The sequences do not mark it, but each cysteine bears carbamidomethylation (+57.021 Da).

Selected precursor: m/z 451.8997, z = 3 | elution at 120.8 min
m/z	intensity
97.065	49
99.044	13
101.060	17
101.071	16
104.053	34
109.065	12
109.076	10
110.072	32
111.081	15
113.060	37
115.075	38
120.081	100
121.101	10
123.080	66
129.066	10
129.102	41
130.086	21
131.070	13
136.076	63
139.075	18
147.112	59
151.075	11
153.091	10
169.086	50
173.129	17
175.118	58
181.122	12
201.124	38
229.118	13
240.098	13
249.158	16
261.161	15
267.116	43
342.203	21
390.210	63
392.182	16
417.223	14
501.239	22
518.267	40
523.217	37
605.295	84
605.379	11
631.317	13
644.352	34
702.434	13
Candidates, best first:
- MYLDLLSQSQR (0.99)
Mods: none
Molecular formula: C58H96N16O19S
Explained intensity: 37%
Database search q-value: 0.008
Protein: Regulator of G-protein signaling 8 (Rgs8, Q8BXT1)
Position in protein: 167-177
Species: Mus musculus
What each peak is:
97.065	49	n/a
99.044	13	n/a
101.060	17	n/a
101.071	16	Imm-Q
104.053	34	Imm-M
109.065	12	n/a
109.076	10	n/a
110.072	32	n/a
111.081	15	n/a
113.060	37	n/a
115.075	38	n/a
120.081	100	n/a
121.101	10	n/a
123.080	66	n/a
129.066	10	n/a
129.102	41	n/a
130.086	21	n/a
131.070	13	n/a
136.076	63	Imm-Y
139.075	18	n/a
147.112	59	n/a
151.075	11	n/a
153.091	10	n/a
169.086	50	n/a
173.129	17	n/a
175.118	58	y1
181.122	12	n/a
201.124	38	n/a
229.118	13	n/a
240.098	13	n/a
249.158	16	n/a
261.161	15	n/a
267.116	43	a2
342.203	21	LDL internal
390.210	63	y3
392.182	16	YLD internal
417.223	14	n/a
501.239	22	y4-NH3
518.267	40	y4
523.217	37	b4
605.295	84	y5
605.379	11	n/a
631.317	13	n/a
644.352	34	n/a
702.434	13	n/a

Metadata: The analysed material came from Mus musculus. Sample conditions: material: whole brain lysate immunoprecipitate; treatment: anti-Gαo IP, GDP; dose: 100 µM nucleotide; extract: gel plug in-gel tryptic digest. The peptides result from digestion with trypsin. The instrument used was Q Exactive Plus.